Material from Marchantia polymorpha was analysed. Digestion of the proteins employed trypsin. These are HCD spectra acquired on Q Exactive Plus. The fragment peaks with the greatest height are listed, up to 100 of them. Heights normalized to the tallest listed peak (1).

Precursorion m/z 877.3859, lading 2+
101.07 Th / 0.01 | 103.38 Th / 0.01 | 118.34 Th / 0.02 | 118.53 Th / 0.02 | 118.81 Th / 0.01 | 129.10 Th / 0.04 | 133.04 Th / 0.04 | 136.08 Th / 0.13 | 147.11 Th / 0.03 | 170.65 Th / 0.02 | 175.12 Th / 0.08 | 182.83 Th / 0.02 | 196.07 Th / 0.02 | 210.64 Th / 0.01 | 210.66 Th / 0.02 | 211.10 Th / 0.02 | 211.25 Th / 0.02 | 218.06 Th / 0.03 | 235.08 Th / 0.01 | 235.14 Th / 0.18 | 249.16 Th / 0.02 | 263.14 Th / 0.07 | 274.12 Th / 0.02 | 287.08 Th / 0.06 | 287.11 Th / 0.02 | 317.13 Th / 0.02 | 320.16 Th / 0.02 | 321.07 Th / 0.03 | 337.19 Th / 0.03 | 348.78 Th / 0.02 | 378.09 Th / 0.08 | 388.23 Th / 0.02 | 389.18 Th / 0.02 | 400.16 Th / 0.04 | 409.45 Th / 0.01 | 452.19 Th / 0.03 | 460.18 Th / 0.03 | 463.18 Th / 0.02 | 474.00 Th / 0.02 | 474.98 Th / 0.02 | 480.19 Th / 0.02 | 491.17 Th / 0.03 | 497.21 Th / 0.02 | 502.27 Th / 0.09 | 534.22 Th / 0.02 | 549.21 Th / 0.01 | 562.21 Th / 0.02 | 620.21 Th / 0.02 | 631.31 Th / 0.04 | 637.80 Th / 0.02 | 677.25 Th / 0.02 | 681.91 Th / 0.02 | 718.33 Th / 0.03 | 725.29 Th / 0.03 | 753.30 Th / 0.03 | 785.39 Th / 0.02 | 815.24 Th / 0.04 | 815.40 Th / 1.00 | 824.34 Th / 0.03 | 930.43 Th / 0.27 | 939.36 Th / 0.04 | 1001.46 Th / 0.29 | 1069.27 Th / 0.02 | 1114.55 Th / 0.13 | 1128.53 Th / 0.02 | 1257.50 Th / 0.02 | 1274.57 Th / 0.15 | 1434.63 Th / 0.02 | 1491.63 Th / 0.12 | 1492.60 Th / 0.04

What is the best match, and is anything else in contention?
1. YVGC(cam)C(cam)LADPSEGGGGVR	99%

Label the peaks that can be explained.
133.04 = C(cam) immonium, 136.08 = Y immonium, 175.12 = y(1), 218.06 = GC(cam) internal, 235.14 = a(2), 263.14 = b(2), 274.12 = C(cam)L internal, 317.13 = VGC(cam) internal, 320.16 = b(3), 321.07 = C(cam)C(cam) internal, 378.09 = GC(cam)C(cam) internal, 388.23 = y(4), 452.19 = a(4), 460.18 = C(cam)LAD internal, 480.19 = b(4), 491.17 = GC(cam)C(cam)L internal, 502.27 = y(6), 631.31 = y(7), 637.80 = y(13)²⁺, 753.30 = b(6), 815.40 = y(9), 824.34 = b(7), 930.43 = y(10), 939.36 = b(8), 1001.46 = y(11), 1114.55 = y(12), 1274.57 = y(13), 1491.63 = y(15)

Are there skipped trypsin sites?
Missed cleavages: none.